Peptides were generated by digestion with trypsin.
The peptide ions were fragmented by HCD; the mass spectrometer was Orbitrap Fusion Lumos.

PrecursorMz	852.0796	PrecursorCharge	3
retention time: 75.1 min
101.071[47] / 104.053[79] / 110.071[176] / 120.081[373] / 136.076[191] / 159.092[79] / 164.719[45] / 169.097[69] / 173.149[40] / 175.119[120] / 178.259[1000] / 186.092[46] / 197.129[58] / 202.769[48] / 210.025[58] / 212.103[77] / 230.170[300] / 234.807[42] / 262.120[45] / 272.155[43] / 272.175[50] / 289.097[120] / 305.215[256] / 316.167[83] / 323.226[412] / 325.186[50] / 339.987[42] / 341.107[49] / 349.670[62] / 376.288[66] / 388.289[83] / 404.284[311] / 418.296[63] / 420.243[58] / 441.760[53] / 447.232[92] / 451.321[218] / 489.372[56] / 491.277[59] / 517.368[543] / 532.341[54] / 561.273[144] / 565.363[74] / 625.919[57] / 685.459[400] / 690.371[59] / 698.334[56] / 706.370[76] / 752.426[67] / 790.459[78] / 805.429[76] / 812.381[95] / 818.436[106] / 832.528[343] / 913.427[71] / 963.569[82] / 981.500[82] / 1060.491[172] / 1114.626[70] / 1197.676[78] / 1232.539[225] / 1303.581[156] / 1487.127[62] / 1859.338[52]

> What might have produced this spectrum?
#1 (+304.21)-VIPAFMC(+57.02)QAGDFTNHNGTGGR (prob. 99%)

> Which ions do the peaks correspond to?
101.071 imm Q, 104.053 imm M, 110.071 imm H, 120.081 imm F, 169.097 internal PA, 175.119 y1, 289.097 internal C(+57.02)Q, 305.215 tag ion, 316.167 internal PAF, 349.670 y7 2+, 376.288 a1, 404.284 b1, 447.232 y5, 489.372 a2, 517.368 b2, 561.273 y6, 685.459 b4, 698.334 y7, 812.381 y8, 832.528 b5, 913.427 y9, 963.569 b6, 1060.491 y10, 1232.539 y12, 1303.581 y13

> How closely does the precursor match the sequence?
Error in ppm: -0.3 (calculated m/z 852.0799).

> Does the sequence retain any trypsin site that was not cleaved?
Zero missed sites.

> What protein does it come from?
Peptidyl-prolyl cis-trans isomerase F, mitochondrial (Ppif, Q99KR7), residues 97 to 117.

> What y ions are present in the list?
y1, y5, y6, y7, y8, y9, y10, y12 and y13.